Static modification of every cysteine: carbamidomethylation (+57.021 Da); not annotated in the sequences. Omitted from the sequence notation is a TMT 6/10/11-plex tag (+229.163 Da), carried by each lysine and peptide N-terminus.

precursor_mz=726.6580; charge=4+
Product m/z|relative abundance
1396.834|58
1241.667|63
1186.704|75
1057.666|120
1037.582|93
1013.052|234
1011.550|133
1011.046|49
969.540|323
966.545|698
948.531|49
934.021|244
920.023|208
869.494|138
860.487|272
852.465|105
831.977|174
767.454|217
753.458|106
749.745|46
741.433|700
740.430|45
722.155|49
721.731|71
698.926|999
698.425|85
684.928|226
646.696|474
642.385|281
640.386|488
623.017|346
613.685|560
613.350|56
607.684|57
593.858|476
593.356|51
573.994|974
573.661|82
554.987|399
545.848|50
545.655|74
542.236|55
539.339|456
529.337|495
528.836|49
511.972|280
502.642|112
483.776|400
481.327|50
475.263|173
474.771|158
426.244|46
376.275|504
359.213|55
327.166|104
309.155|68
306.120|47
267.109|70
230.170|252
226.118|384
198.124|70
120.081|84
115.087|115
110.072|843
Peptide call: ELKLDEPLHEGFAPQTTYK (high)
Modified residues: only the fixed ones
Calculated monoisotopic mass: 2902.6049 Da
Precursor error: -0.7 ppm
Cleavage: one end was not made by the enzyme
Order not shown by the fragments: L2-D5
Assignments: imm H = 110.07, imm F = 120.08, PQ-CO internal = 198.12, PQ internal = 226.12, cleaved tag = 230.17, HE internal = 267.11, PQT-H2O internal = 309.16, PQT internal = 327.17, b1 = 359.21, y1 = 376.28, y5-H2O++ = 426.24, y6-H2O++ = 474.77, y6-NH3++ = 475.26, y6++ = 483.78, b9+++ = 511.97, b5++ = 529.34, y2 = 539.34, b10+++ = 554.99, b11+++ = 573.99, b6++ = 593.86, b12+++ = 623.02, y3 = 640.39, b7++ = 642.39, b13+++ = 646.70, b8++ = 698.93, b15+++ = 721.73, p-H2O++++ = 722.16, y4 = 741.43, b9++ = 767.45, b10++ = 831.98, y5-NH3 = 852.47, b11++ = 860.49, y5 = 869.49, b12++ = 934.02, y6-H2O = 948.53, y6 = 966.55, b13++ = 969.54, y7 = 1037.58, b5 = 1057.67, b6 = 1186.70, y9 = 1241.67, b8 = 1396.83

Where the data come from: Organism: Eriocheir sinensis. Conditions of this sample: material: androgenic gland. Digestion was done with trypsin. Fragment spectra were generated by HCD and measured on Q Exactive HF.